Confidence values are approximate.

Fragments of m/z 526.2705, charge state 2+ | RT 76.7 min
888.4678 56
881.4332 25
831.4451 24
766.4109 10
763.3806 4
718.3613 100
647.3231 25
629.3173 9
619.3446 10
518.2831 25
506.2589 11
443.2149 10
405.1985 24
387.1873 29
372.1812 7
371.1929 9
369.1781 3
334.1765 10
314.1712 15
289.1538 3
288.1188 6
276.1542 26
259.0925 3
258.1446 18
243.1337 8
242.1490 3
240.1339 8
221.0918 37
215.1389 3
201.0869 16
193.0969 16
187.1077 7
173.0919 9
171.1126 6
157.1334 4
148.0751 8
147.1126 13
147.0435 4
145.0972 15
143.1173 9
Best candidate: YGIAEIEEK - near certain, 99%
Explained intensity: 79%; Bonds covered: 8 of 8; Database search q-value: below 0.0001; From protein: UTP--glucose-1-phosphate uridylyltransferase (B9G79_00795, A0A1Z3N402); Location: 173-181; Observed mass: 1050.526 Da; Residues the ladder does not order: none
Annotated peaks:
888.4678 56 (y8)
881.4332 25 (unassigned)
831.4451 24 (y7)
766.4109 10 (unassigned)
763.3806 4 (unassigned)
718.3613 100 (y6)
647.3231 25 (y5)
629.3173 9 (unassigned)
619.3446 10 (unassigned)
518.2831 25 (y4)
506.2589 11 (unassigned)
443.2149 10 (int. AEIE)
405.1985 24 (y3)
387.1873 29 (y3-H2O)
372.1812 7 (unassigned)
371.1929 9 (int. GIAE)
369.1781 3 (unassigned)
334.1765 10 (b3)
314.1712 15 (int. IAE)
289.1538 3 (unassigned)
288.1188 6 (unassigned)
276.1542 26 (y2)
259.0925 3 (int. EE)
258.1446 18 (y2-H2O)
243.1337 8 (int. EI)
242.1490 3 (int. GIA)
240.1339 8 (unassigned)
221.0918 37 (b2)
215.1389 3 (int. EI-CO)
201.0869 16 (int. AE)
193.0969 16 (a2)
187.1077 7 (unassigned)
173.0919 9 (int. AE-CO)
171.1126 6 (int. GI)
157.1334 4 (unassigned)
148.0751 8 (unassigned)
147.1126 13 (y1)
147.0435 4 (unassigned)
145.0972 15 (unassigned)
143.1173 9 (int. GI-CO)

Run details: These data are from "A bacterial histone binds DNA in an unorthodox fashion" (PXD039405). The sample: organism: Bdellovibrio bacteriovorus; material: cells; extract: whole cell extract; method: Q Exactive, HCD, 120 min gradient. Proteins were digested with trypsin. Fragmentation mode: HCD.